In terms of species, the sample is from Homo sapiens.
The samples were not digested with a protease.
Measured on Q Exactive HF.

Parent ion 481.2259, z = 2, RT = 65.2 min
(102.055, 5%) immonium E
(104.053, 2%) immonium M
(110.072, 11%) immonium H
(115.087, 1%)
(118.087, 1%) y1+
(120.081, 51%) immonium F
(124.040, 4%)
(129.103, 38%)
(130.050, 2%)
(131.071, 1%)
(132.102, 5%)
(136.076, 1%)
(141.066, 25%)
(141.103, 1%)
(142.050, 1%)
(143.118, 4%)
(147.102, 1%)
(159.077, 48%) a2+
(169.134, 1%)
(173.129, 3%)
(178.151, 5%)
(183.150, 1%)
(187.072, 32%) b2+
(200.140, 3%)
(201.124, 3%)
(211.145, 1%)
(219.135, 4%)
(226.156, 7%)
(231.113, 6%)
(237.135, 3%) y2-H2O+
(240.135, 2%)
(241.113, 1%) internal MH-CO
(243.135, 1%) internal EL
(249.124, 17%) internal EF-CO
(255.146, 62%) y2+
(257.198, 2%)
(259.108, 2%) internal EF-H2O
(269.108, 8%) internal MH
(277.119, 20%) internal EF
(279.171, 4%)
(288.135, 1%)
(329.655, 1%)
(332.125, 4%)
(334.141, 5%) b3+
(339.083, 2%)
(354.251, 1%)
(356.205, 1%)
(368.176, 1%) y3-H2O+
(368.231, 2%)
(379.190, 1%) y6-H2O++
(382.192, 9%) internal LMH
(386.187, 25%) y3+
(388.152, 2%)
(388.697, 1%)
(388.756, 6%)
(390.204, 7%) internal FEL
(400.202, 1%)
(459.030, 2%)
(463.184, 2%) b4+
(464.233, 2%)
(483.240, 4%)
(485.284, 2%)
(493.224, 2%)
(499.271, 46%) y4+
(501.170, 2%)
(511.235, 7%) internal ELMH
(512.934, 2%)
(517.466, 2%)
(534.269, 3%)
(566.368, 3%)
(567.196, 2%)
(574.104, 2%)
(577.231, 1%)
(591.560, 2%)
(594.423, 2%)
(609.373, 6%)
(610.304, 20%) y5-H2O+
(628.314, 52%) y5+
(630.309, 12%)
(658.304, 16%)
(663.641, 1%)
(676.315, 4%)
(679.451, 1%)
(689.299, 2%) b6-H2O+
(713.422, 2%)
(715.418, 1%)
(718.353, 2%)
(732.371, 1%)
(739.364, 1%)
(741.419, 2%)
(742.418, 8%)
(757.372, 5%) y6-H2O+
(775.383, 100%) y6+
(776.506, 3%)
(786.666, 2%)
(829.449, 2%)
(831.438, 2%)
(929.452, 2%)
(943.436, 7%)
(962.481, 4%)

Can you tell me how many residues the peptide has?
Peptide length = 8 residues.

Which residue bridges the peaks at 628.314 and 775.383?
The gap equals 147.069 and corresponds to phenylalanine (F), which has a residue mass of 147.068.

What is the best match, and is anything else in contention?
GEFELMHV
Assignment confidence: very high
Not ruled out: none

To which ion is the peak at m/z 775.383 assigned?
m/z 775.383 corresponds to y6+, i.e. the last 6 residues (FELMHV), charge 1+.

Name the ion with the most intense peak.
m/z 775.383 is y6+: the last 6 residues (FELMHV), charge 1+.